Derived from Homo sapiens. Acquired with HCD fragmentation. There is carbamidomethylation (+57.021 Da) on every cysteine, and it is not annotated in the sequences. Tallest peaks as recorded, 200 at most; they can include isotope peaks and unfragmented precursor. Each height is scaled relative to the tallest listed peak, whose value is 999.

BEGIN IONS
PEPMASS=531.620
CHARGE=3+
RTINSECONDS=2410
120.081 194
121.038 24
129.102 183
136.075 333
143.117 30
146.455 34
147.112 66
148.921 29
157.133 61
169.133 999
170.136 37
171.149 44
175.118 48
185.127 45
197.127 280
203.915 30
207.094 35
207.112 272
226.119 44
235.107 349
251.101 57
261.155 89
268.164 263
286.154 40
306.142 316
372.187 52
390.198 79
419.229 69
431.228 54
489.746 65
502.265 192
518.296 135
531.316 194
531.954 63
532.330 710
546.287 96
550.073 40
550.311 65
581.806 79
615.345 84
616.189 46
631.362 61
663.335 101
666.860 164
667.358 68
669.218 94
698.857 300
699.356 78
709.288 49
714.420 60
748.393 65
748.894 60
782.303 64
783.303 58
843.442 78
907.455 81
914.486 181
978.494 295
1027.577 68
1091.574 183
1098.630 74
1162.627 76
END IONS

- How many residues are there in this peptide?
  It contains 14 residues.

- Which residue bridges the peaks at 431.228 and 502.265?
  Peak-to-peak difference 71.037; matches alanine (A), residue mass 71.037.

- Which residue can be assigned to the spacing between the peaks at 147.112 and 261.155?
  Measured gap 114.043 versus residue mass 114.043: a match to asparagine (N).

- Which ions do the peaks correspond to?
  y1 (147.112) | y2 (261.155) | y3 (390.198) | y4 (518.296) | y7 (907.455) | y8 (978.494) | y8^2+ (489.746) | y9 (1091.574) | y9^2+ (546.287) | y10 (1162.627) | y10^2+ (581.806) | y11^2+ (663.335) | y12^2+ (698.857) | y13^2+ (748.393) | b2 (197.127) | b3 (268.164) | b4 (431.228) | b5 (502.265) | b6 (615.345) | y1-H2O (129.102) | y3-H2O (372.187) | y8-CH4SO (914.486) | y9-CH4SO (1027.577) | y12-CH4SO^2+ (666.860) | a2 (169.133) | internal AL-CO (157.133) | internal AL (185.127) | internal AY-CO (207.112) | internal AY (235.107) | internal AYA (306.142) | internal AYAL (419.229) | Imm-Y (136.075) | a2 13C (170.136) | y12-CH4SO^2+ 13C (667.358) | y12^2+ 13C (699.356) | y13^2+ 13C (748.894)

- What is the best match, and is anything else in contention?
  PVAYALAEM(+15.99)LKENK (highly likely)

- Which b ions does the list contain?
  b2, b3, b4, b5 and b6.

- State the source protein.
  Tropomodulin-1 (TMOD1, P28289), residues 239 to 252.